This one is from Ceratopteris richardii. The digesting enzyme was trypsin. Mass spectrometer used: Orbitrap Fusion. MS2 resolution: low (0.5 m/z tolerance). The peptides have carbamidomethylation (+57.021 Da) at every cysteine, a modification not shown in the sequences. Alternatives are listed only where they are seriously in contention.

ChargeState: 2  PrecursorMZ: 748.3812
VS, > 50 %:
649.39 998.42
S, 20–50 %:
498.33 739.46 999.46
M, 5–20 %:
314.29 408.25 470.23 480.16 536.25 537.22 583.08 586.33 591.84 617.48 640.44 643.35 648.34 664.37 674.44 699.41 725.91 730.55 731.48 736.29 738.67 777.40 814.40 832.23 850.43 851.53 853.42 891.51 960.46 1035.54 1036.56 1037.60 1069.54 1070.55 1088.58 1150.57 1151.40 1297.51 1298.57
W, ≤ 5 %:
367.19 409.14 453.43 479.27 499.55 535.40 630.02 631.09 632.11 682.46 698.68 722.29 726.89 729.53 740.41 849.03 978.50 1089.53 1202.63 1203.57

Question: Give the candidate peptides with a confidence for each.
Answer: VVFDGSNLQGANFK
ID confidence: secure, 99%

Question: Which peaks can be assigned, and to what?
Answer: {"408.25": "y_3", "479.27": "y_4", "536.25": "y_5", "537.22": "y_5 iso1", "640.44": "y_12-H2O++", "649.39": "y_12++", "664.37": "y_6", "739.46": "precursor-H2O++", "777.40": "y_7", "814.40": "b_8-H2O", "891.51": "y_8", "960.46": "b_9", "978.50": "y_9", "1035.54": "y_10", "1036.56": "y_10 iso1", "1088.58": "b_11", "1089.53": "b_11 iso1", "1150.57": "y_11", "1151.40": "y_11 iso1", "1202.63": "b_12", "1297.51": "y_12", "1298.57": "y_12 iso1"}

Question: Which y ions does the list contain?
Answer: y3, y4, y5, y6, y7, y8, y9, y10, y11 and y12.

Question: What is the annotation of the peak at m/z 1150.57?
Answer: Assignment for m/z 1150.57: y_11, i.e. the last 11 residues (DGSNLQGANFK), charge 1+.